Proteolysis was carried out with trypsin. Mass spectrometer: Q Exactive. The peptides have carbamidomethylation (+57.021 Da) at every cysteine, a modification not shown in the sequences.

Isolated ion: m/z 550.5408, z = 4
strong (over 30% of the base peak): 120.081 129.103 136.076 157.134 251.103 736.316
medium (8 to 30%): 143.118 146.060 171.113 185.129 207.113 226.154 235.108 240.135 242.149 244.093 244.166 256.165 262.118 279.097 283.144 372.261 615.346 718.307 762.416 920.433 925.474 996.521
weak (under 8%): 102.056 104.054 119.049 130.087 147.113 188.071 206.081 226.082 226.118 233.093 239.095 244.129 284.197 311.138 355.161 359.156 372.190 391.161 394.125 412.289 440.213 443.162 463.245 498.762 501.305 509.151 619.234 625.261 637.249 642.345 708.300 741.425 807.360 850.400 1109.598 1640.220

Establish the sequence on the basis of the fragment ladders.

The 4+ precursor ion, m/z 550.5408, has neutral mass 2198.134 Da.

y series, reading in from the C-terminus, initial value water plus a proton (19.018):
y1 147.113: +128.095 = K
y2 244.166: +97.053 = P
y3 372.261: +128.095 = K
y4 501.305: +129.044 = E
y5 615.346: +114.041 = N
y6 762.416: +147.070 = F
y7 925.474: +163.058 = Y
y8 996.521: +71.047 = A
y9 1109.598: +113.077 = L/I
Spacing between the final y ion and MH+: 1089.54 = a gap, not read here

b series, reading in from the N-terminus, initial value a proton (1.007):
b2 279.097: +278.090 = a gap (could be D + Y, or F + M, or M + M(+15.99), in either order)
b3 394.125: +115.028 = D
b4 509.151: +115.026 = D
b5 637.249: +128.098 = K
b6 736.316: +99.067 = V
b8 920.433: +184.117 = a gap (could be A + L/I, in either order)

Between the cleavages of b 920.433 and y 1109.598, by the precursor mass: 170.12 = a gap (could be A + V, or G + L/I, in either order)

What the steps support is [278.090]DDKV[184.117][170.12]LAYFNEKPK; they leave the rest open. Any L could be I.

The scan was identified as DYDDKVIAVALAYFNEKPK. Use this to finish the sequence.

- DY: calculated 278.090, observed 278.090
- IA: calculated 184.121, observed 184.117
- VA: calculated 170.106, observed 170.12
Whole peptide: calculated 2198.126 Da, measured 2198.134.

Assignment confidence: very high, 99%
Peak annotations:
136.076 imm(Y)
129.103 y(1)-H2O
251.103 a(2)
157.134 int IA-CO
120.081 imm(F)
736.316 b(6)
762.416 y(6)
185.129 int IA
925.474 y(7)
615.346 y(5)
244.166 y(2)
143.118 int AV-CO
171.113 int AV
207.113 int AY-CO
996.521 y(8)
372.261 y(3)
920.433 b(8)
256.165 int ALA
244.093 int NE
279.097 b(2)
262.118 int FN
718.307 b(6)-H2O
226.154 y(2)-H2O
235.108 int AY
283.144 int YF-CO
242.149 y(4)-H2O^2
147.113 y(1)
391.161 int FNE
284.197 int VIA
130.087 y(1)-NH3
244.129 int DK
509.151 b(4)
637.249 b(5)
311.138 int YF
463.245 y(7)^2
359.156 int DDK
102.056 imm(E)
498.762 y(8)^2
1109.598 y(9)
619.234 b(5)-H2O
226.082 int NE-H2O
394.125 b(3)
372.190 int NEK
501.305 y(4)
412.289 int KVIA